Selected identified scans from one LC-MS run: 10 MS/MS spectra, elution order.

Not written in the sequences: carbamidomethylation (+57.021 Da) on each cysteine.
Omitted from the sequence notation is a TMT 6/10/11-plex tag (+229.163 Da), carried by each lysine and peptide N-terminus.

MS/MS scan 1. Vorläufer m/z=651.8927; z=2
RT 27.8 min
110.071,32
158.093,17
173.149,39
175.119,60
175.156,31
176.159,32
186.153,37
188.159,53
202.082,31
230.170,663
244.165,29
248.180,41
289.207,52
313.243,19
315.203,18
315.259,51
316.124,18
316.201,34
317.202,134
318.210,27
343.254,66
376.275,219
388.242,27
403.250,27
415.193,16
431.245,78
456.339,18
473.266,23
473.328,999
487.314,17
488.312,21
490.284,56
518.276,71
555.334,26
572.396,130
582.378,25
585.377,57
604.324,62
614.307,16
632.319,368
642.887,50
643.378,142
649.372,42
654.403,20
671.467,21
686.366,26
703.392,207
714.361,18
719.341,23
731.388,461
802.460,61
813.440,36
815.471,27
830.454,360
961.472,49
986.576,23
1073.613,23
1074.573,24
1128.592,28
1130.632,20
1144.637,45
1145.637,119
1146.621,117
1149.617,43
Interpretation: SNSNVVPK, probability 99%
Cleavages seen: 7 of 7 | Protein: Armadillo repeat containing, X-linked 4 (Armcx4, E9PWM3) | Position in protein: 666-673 | Protein's organism: Mus musculus | Residues whose order the peaks leave open: none
Ions assigned: y1 376.275, y2 473.328, y3 572.396, y4 671.467, y7 986.576, b1 317.202, b2 431.245, b3 518.276, b4 632.319, b5 731.388, b6 830.454, b4-H2O 614.307, b5-NH3 714.361, a1 289.207, a2 403.250, a3 490.284, a4 604.324, a5 703.392, a6 802.460, precursor-H2O++ 642.887, precursor-NH3++ 643.378, internal NS 202.082, internal NSN 316.124, internal NSNV 415.193, cleaved tag 230.170

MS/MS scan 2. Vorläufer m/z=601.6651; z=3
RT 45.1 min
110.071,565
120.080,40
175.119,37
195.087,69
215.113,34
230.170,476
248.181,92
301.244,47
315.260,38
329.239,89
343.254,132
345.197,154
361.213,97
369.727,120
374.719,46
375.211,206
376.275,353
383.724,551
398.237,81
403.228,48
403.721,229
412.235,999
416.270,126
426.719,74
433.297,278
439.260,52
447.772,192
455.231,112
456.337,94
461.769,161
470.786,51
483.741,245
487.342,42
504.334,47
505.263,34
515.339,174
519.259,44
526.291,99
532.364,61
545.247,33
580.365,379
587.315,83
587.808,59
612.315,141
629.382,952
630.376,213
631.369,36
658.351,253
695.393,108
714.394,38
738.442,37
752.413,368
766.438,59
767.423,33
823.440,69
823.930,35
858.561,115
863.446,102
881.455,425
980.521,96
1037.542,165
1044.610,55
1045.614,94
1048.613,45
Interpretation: VSVNHGVEGDFGK, probability 99%
Cleavages seen: 12 of 12 | Protein: Zinc finger protein 292 (Zfp292, Q9Z2U2) | Position in protein: 931-943 | Protein's organism: Mus musculus | Residues whose order the peaks leave open: none
Ions assigned: y1 376.275, y2 433.297, y3 580.365, y4 695.393, y5 752.413, y6 881.455, y7 980.521, y8 1037.542, y9++ 587.808, b1 329.239, b2 416.270, b3 515.339, b4 629.382, b5 766.438, b5++ 383.724, b6++ 412.235, b7++ 461.769, b8++ 526.291, b10++ 612.315, y6-H2O 863.446, b5-H2O++ 374.719, b5-NH3++ 375.211, b6-H2O++ 403.228, b6-NH3++ 403.721, a1 301.244, a3 487.342, a5 738.442, internal HG 195.087, imm(H) 110.071, imm(F) 120.080, cleaved tag 230.170

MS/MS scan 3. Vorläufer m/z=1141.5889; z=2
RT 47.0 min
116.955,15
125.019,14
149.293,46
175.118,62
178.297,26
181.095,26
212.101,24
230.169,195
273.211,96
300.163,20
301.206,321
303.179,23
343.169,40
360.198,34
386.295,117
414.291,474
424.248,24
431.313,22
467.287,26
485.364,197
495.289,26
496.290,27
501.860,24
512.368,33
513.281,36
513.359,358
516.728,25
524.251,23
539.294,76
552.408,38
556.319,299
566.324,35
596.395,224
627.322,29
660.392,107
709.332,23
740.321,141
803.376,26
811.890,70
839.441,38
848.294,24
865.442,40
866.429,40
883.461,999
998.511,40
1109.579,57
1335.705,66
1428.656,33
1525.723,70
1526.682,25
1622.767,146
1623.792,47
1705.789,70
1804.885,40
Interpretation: ALVM(+15.99)PPNSQTDPTEPVGGAR, probability 99%
Cleavages seen: 11 of 19 | Protein: Retrotransposon-derived protein PEG10 (Peg10, Q7TN75) | Position in protein: 310-329 | Protein's organism: Mus musculus | Residues whose order the peaks leave open: N7-D11, P12-E14, P15-V16, G18-A19
Ions assigned: y1 175.118, y3 303.179, y4 360.198, y6 556.319, y9 883.461, y14 1428.656, y15 1525.723, y16 1622.767, y16++ 811.890, b1 301.206, b2 414.291, b3 513.359, b4 660.392, y4-NH3 343.169, y6-NH3 539.294, y9-H2O 865.442, y9-NH3 866.429, y16-NH3++ 803.376, y18-CH4SO 1804.885, b4-CH4SO 596.395, b11-CH4SO 1335.705, a1 273.211, a2 386.295, a3 485.364, precursor-CH4SO++ 1109.579, internal PN 212.101, cleaved tag 230.169

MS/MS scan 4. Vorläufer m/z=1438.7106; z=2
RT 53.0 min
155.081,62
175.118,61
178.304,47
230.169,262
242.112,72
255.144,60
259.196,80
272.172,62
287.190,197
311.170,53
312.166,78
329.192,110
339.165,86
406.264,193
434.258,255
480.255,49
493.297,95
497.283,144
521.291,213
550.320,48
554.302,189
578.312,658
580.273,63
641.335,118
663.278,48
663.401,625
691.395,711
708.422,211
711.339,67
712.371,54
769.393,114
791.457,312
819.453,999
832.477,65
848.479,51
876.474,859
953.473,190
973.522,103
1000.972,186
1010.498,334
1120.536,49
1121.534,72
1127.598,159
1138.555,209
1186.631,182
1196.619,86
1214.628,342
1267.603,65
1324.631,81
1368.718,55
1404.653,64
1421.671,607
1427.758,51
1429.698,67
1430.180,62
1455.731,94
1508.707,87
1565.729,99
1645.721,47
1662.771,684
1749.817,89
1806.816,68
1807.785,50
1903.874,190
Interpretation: GFSGLQGPPGSPGSPGEQGPSGASGPAGPR, probability 99%
Cleavages seen: 27 of 29 | Protein: Collagen alpha-1(I) chain (Col1a1, P11087) | Position in protein: 1101-1130 | Protein's organism: Mus musculus | Residues whose order the peaks leave open: P20-S21, P26-A27
Ions assigned: y1 175.118, y2 272.172, y3 329.192, y5 497.283, y6 554.302, y7 641.335, y8 712.371, y9 769.393, y11 953.473, y12 1010.498, y13 1138.555, y14 1267.603, y15 1324.631, y16 1421.671, y16++ 711.339, y17 1508.707, y18 1565.729, y19 1662.771, y20 1749.817, y21 1806.816, y22 1903.874, y23++ 1000.972, b1 287.190, b2 434.258, b3 521.291, b4 578.312, b5 691.395, b6 819.453, b7 876.474, b8 973.522, b10 1127.598, b11 1214.628, b13 1368.718, b14 1455.731, y2-NH3 255.144, y3-NH3 312.166, y5-NH3 480.255, y13-H2O 1120.536, y13-NH3 1121.534, y16-NH3 1404.653, b11-H2O 1196.619, a1 259.196, a2 406.264, a3 493.297, a4 550.320, a5 663.401, a6 791.457, a7 848.479, a11 1186.631, precursor-H2O++ 1429.698, precursor-NH3++ 1430.180, internal GP 155.081, internal PGS 242.112, internal PPGS 339.165, cleaved tag 230.169

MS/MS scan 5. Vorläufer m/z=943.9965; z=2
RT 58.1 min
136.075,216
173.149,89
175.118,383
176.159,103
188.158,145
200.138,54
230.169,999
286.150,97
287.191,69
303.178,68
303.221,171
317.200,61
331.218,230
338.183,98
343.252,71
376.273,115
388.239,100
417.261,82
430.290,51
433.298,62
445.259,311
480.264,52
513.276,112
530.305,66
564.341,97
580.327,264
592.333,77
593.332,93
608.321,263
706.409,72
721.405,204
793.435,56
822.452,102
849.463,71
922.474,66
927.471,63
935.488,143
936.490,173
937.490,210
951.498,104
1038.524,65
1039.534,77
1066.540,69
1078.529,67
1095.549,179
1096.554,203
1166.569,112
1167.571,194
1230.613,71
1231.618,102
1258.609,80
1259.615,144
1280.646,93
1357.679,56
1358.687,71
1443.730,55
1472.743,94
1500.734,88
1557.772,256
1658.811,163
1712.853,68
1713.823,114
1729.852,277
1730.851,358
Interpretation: TGGYLTESGYVNLQR, probability 99%
Cleavages seen: 13 of 14 | Residues whose order the peaks leave open: N12-L13
Ions assigned: y1 175.118, y2 303.178, y4 530.305, y7 849.463, y8 936.490, y10 1166.569, b1 331.218, b2 388.239, b3 445.259, b4 608.321, b5 721.405, b6 822.452, b7 951.498, b8 1038.524, b9 1095.549, b10 1258.609, b11 1357.679, b14 1712.853, y2-NH3 286.150, y4-NH3 513.276, a1 303.221, a3 417.261, a4 580.327, a10 1230.613, precursor-NH3++ 935.488, imm(Y) 136.075, cleaved tag 230.169, b8 13C 1039.534, b9 13C 1096.554, a10 13C 1231.618, b11 13C 1358.687

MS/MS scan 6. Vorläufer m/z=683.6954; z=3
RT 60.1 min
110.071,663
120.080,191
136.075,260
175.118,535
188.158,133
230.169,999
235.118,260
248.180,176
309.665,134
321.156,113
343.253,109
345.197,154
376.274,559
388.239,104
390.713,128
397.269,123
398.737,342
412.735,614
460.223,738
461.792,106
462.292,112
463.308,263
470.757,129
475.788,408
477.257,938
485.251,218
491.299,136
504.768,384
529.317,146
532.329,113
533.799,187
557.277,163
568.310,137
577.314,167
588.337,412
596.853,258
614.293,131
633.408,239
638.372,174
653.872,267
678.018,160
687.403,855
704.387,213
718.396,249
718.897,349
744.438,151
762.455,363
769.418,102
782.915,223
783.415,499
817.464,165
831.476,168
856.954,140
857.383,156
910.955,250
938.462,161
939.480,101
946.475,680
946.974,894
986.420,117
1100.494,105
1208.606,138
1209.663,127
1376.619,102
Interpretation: SKFELENEEFYR, probability 99%
Cleavages seen: 7 of 11 | Residues whose order the peaks leave open: S1-E4, F10-Y11
Ions assigned: y1 175.118, y3 485.251, y4 614.293, y6 857.383, y7 986.420, b4++ 475.788, b5++ 532.329, b6++ 596.853, b7++ 653.872, b8++ 718.396, b9++ 782.915, y2-NH3 321.156, b6-NH3++ 588.337, precursor-NH3+++ 678.018, imm(F) 120.080, imm(Y) 136.075, cleaved tag 230.169, b8++ 13C 718.897

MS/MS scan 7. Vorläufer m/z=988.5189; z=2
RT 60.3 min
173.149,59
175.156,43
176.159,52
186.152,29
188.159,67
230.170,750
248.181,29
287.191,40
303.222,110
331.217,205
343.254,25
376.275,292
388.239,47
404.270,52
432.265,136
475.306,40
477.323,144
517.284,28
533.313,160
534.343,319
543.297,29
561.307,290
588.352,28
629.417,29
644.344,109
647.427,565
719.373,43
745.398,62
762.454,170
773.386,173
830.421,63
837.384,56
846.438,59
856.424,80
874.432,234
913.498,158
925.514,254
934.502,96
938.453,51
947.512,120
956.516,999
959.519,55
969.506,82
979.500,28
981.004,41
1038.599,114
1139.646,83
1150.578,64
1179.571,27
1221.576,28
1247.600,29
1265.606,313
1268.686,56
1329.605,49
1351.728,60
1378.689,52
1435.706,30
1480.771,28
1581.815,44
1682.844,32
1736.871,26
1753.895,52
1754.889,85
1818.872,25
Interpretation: TTEM(+15.99)ETIYDLGTK, probability 99%
Cleavages seen: 12 of 12 | Residues whose order the peaks leave open: none
Ions assigned: y1 376.275, y2 477.323, y3 534.343, y4 647.427, y5 762.454, y6 925.514, y7 1038.599, y8 1139.646, y9 1268.686, b1 331.217, b2 432.265, b3 561.307, b5 837.384, b9 1329.605, y4-H2O 629.417, y10-CH4SO 1351.728, y11-CH4SO 1480.771, y12-CH4SO 1581.815, b3-H2O 543.297, b4-CH4SO 644.344, b5-CH4SO 773.386, b6-CH4SO 874.432, b8-CH4SO 1150.578, b9-CH4SO 1265.606, b10-CH4SO 1378.689, b11-CH4SO 1435.706, a1 303.222, a2 404.270, a3 533.313, precursor-CH4SO++ 956.516, cleaved tag 230.170

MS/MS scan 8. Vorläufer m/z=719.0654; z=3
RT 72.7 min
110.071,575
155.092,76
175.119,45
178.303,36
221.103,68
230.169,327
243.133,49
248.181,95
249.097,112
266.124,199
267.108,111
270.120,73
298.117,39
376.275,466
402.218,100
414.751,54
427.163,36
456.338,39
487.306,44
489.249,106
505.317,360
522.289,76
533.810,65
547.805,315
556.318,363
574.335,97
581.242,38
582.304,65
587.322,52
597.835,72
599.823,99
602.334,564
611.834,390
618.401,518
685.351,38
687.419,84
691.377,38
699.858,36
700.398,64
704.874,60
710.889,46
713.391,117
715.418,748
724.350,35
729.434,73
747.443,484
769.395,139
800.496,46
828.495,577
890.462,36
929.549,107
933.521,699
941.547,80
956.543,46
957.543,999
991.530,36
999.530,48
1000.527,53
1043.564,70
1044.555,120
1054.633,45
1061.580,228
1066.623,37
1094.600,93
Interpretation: GDSLILEHQWELEK, probability 99%
Cleavages seen: 12 of 13 | Residues whose order the peaks leave open: G1-D2
Ions assigned: y1 376.275, y2 505.317, y3 618.401, y4 747.443, y5 933.521, y6 1061.580, y7++ 599.823, y11+++ 556.318, b2 402.218, b3 489.249, b4 602.334, b5 715.418, b6 828.495, b7 957.543, b8 1094.600, b8++ 547.805, b9++ 611.834, b10++ 704.874, b11++ 769.395, b13++ 890.462, y2-H2O 487.306, y4-H2O 729.434, y6-H2O 1043.564, y6-NH3 1044.555, y6-H2O++ 522.289, a4 574.335, a5 687.419, a7 929.549, precursor-NH3+++ 713.391, internal LE 243.133, internal EH-H2O 249.097, internal HQ 266.124, internal EH 267.108, internal EHQW 581.242, imm(H) 110.071, cleaved tag 230.169

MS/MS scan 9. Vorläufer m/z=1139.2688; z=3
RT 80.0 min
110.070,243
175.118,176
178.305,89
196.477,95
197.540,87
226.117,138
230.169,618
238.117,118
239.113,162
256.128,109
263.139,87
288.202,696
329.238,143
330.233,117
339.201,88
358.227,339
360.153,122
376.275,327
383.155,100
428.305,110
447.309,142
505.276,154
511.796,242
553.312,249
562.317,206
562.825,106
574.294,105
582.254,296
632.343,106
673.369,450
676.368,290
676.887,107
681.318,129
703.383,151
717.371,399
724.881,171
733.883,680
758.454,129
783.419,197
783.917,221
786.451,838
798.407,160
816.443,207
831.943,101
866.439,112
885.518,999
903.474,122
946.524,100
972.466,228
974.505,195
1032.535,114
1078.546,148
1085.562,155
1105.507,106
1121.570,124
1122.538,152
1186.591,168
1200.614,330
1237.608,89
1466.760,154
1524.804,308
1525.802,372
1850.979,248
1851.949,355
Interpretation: TSSPALVHTLDDVPSAAPQLTLSSPNPSDIR, probability 99%
Cleavages seen: 17 of 30 | Protein: Immunoglobulin superfamily DCC subclass member 4 (Igdcc4, Q9EQS9) | Position in protein: 513-543 | Protein's organism: Mus musculus | Residues whose order the peaks leave open: T1-S3, P4-A5, L10-D11, S15-A17, P18-L20, P25-D29
Ions assigned: y1 175.118, y2 288.202, y7 798.407, y9 972.466, y10 1085.562, y11 1186.591, y14 1524.804, b3 505.276, b5 673.369, b6 786.451, b7 885.518, b8++ 511.796, b9++ 562.317, b11++ 676.368, b12 1466.760, b12++ 733.883, b13++ 783.419, b14++ 831.943, b9-H2O++ 553.312, b12-H2O++ 724.881, a6 758.454, internal PQ 226.117, internal SPA-H2O 238.117, internal HT 239.113, internal SPA 256.128, internal PQL 339.201, imm(H) 110.070, cleaved tag 230.169, b13++ 13C 783.917, y14 13C 1525.802

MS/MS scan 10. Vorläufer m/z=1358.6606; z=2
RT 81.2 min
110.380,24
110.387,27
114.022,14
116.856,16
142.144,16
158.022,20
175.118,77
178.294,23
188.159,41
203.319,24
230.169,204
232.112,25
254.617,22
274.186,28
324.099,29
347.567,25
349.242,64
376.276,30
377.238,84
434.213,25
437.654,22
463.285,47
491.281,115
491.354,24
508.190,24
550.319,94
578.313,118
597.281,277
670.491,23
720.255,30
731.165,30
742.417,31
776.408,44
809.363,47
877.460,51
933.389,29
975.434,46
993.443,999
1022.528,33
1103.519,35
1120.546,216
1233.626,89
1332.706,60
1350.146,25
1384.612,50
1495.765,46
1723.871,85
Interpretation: FNSPTTQDLVYIDPSPDYCVR, probability 99%
Cleavages seen: 15 of 20 | Residues whose order the peaks leave open: P4-T5, Q7-D8, I12-D13, P14-S15, P16-D17
Ions assigned: y1 175.118, y2 274.186, y3 434.213, y4 597.281, y6 809.363, y8 993.443, y11 1384.612, b1 377.238, b2 491.281, b3 578.313, b5 776.408, b6 877.460, b8 1120.546, b9 1233.626, b10 1332.706, b11 1495.765, b13 1723.871, y8-H2O 975.434, b8-NH3 1103.519, a1 349.242, a2 463.285, a3 550.319, precursor-NH3++ 1350.146, internal YC 324.099, cleaved tag 230.169

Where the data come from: Organisms in this study: Homo sapiens and Mus musculus. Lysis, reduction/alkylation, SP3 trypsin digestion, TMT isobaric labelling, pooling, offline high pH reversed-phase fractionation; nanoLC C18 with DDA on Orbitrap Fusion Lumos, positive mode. Recorded for this sample: method: TMT isobaric labelling, high pH reversed-phase fractionation, nanoLC-MS/MS DDA; fraction: fraction 11. The proteins were cleaved with trypsin. Fragmentation technique: HCD.